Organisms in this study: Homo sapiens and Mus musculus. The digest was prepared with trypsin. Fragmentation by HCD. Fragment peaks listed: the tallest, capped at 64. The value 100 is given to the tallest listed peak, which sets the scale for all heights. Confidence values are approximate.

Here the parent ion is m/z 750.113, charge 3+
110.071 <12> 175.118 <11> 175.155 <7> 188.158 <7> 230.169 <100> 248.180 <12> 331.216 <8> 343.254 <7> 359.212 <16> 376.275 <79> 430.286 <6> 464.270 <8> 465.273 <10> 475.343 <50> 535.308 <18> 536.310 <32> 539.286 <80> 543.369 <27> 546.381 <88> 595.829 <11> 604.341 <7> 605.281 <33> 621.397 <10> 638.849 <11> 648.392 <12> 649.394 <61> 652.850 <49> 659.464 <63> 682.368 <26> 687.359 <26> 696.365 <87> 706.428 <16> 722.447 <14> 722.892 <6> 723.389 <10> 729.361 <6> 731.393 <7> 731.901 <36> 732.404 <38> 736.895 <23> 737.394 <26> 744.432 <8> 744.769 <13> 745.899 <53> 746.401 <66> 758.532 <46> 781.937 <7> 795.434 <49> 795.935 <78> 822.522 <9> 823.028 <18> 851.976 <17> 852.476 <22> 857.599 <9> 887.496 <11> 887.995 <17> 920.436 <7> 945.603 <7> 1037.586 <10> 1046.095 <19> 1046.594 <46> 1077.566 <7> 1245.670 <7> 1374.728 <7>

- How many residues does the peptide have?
  The peptide has 14 residues.

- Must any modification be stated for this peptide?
  Yes, this peptide has a TMT 6/10/11-plex tag on the N-terminus, a TMT 6/10/11-plex tag on K4 and a TMT 6/10/11-plex tag on K14.

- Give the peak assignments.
  376.275 y1 +K(+229.16), 475.343 y2 +V, 546.381 y3 +A, 659.464 y4 +I, 758.532 y5 +V, 857.599 y6 +V, 822.522 y11++, 359.212 b1 +(+229.16)-E, 605.281 b3 +MD, 1077.566 b5 +K(+229.16)D, 539.286 b5++, 595.829 b6++ +L, 652.850 b7++ +N, 696.365 b8++ +S, 745.899 b9++ +V, 795.434 b10++ +V, 851.976 b11++ +I, 887.496 b12++ +A, 687.359 b8-H2O++, 736.895 b9-H2O++, 331.216 a1, 744.432 precursor-NH3+++, 230.169 tag ion, 737.394 b9-H2O++ iso1, 744.769 precursor-NH3+++ iso1, 746.401 b9++ iso1, 795.935 b10++ iso1, 823.028 y11++ iso1, 852.476 b11++ iso1, 887.995 b12++ iso1

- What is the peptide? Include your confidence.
  - (+229.16)-EMDK(+229.16)DLNSVVIAVK(+229.16) - 0.99

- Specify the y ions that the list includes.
  y1, y2, y3, y4, y5, y6 and y11.

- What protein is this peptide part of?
  Phosphofurin acidic cluster sorting protein 1 (PACS1, Q6VY07, Homo sapiens), residues 133 to 146; number of other genes with the same peptide: 1.